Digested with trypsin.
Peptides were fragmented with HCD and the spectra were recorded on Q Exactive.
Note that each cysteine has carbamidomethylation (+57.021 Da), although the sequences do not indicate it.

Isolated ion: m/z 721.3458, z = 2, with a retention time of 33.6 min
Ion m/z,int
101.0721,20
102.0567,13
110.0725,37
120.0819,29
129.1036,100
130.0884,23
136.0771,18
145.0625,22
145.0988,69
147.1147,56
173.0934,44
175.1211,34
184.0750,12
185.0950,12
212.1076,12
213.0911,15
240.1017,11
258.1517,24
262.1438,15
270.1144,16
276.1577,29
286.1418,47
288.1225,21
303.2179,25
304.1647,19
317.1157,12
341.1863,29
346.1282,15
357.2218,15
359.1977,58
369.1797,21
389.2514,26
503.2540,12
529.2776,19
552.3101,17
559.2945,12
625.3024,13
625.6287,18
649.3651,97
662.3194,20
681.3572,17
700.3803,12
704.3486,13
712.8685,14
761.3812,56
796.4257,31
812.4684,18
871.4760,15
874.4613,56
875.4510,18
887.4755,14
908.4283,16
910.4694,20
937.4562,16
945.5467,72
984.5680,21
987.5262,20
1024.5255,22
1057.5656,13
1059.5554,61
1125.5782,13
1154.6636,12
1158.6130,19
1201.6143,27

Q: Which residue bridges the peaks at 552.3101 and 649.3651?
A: Measured gap 97.0550 versus residue mass 97.0528: a match to proline (P).

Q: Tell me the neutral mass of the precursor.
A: The m/z less the proton mass (1.00728), all multiplied by 2, is 1440.677 Da.

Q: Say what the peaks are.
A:
y1 +K 147.1147
y2 +E 276.1577
y4 +YL 552.3101
y5 +P 649.3651
y6 +F 796.4257
y7 +N 910.4694
y8 +N 1024.5255
y9 +T 1125.5782
b2 +GS 145.0625
b4 +GD 317.1157
y1-H2O 129.1036
y1-NH3 130.0884
y2-H2O 258.1517
b3-H2O 184.0750
internal PYLE 503.2540
Imm-E 102.0567
Imm-F 120.0819
Imm-Y 136.0771

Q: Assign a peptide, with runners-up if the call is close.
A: GSGDTNNFPYLEK (high, 99%)

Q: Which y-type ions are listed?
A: y1, y2, y4, y5, y6, y7, y8 and y9.

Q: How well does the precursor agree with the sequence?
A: That is an error of +17.3 ppm, since the calculated m/z is 721.3333.